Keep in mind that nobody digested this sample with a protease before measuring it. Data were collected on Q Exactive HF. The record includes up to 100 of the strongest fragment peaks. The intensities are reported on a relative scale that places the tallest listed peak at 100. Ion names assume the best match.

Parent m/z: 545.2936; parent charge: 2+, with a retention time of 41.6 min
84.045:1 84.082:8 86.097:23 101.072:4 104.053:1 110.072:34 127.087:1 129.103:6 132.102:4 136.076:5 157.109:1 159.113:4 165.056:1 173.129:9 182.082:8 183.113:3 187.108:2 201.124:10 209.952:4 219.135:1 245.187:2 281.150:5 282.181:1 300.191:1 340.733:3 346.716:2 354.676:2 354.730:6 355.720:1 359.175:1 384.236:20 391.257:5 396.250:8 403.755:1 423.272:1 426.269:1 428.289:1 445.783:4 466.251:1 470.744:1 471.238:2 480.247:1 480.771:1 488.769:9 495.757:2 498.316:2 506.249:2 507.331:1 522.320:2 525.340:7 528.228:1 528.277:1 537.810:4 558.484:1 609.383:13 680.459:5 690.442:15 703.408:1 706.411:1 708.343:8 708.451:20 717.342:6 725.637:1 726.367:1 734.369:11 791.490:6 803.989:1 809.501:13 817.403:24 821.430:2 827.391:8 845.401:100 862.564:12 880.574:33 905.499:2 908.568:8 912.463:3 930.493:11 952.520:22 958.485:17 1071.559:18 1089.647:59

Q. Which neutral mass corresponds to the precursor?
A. Neutral mass = 2 × (m/z − 1.00728) = 1088.573 Da.

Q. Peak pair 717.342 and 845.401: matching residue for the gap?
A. The match is glutamine (Q): gap 128.059, residue mass 128.059.

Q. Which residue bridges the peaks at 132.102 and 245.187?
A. Taking the difference yields 113.085, in agreement with leucine or isoleucine (L/I), residue mass 113.084.

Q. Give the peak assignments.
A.
imm(Q-NH3) 84.045
imm(L/I) 86.097
imm(Q) 101.072
imm(H) 110.072
y1 132.102
y2 245.187
b6²⁺ 359.175
b8-H2O²⁺ 470.744
b8-NH3²⁺ 471.238
b4 506.249
int. PRDPNQ 708.343
b6 717.342
a7 817.403
b7-H2O 827.391
b7 845.401
a8 930.493
y8 952.520
b8 958.485

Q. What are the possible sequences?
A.
- HPRDPNQIL (99%)
Likely co-fragmented peptide: RVQPKVTVY (2+, m/z 545.32): y1 182.082, y2 281.150, b3 384.236, b5 609.383, y6 706.411, b6 708.451, b7 809.501, b8 908.568